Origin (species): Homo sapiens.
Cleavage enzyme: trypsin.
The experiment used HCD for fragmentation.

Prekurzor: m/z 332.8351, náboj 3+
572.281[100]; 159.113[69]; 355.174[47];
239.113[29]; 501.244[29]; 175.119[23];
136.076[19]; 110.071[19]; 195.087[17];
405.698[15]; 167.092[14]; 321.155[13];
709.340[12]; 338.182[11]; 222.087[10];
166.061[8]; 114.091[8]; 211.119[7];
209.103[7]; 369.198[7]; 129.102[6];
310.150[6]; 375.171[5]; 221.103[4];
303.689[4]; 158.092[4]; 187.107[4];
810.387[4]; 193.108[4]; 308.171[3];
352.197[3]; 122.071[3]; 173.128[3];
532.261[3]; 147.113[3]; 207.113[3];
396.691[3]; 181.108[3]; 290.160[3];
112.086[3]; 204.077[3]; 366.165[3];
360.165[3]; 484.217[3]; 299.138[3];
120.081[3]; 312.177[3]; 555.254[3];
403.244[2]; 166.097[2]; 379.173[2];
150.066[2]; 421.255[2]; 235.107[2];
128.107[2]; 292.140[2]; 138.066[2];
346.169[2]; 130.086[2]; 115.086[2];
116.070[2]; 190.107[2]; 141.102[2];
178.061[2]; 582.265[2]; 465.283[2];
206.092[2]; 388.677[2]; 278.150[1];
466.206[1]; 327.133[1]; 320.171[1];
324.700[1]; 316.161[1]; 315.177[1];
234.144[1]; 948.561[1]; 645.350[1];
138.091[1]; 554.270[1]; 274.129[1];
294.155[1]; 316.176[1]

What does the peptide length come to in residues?
8 amino acid residues.

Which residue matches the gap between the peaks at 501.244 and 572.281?
The difference is 71.037, which corresponds to alanine (A), residue mass 71.037.

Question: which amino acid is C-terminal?
That is arginine (R).

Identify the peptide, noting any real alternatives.
SVTHAYYR
Match probability: 0.99

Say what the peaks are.
- 572.281: y4
- 159.113: a2
- 355.174: y5^2
- 239.113: internal TH
- 501.244: y3
- 175.119: y1
- 136.076: Y immonium
- 110.071: H immonium
- 405.698: y6^2
- 321.155: y2-NH3
- 709.340: y5
- 338.182: y2
- 211.119: internal TH-CO
- 209.103: internal HA
- 310.150: internal THA
- 221.103: internal TH-H2O
- 158.092: y1-NH3
- 187.107: b2
- 810.387: y6
- 207.113: internal AY-CO
- 396.691: y6-H2O^2
- 181.108: internal HA-CO
- 112.086: R-NH3 immonium
- 484.217: y3-NH3
- 299.138: internal YY-CO
- 555.254: y4-NH3
- 235.107: internal AY
- 292.140: internal THA-H2O
- 327.133: internal YY
- 320.171: y2-H2O
- 554.270: y4-H2O

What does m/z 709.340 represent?
The peak at m/z 709.340 is assigned to y5, which represents the last 5 residues (HAYYR), charge 1+.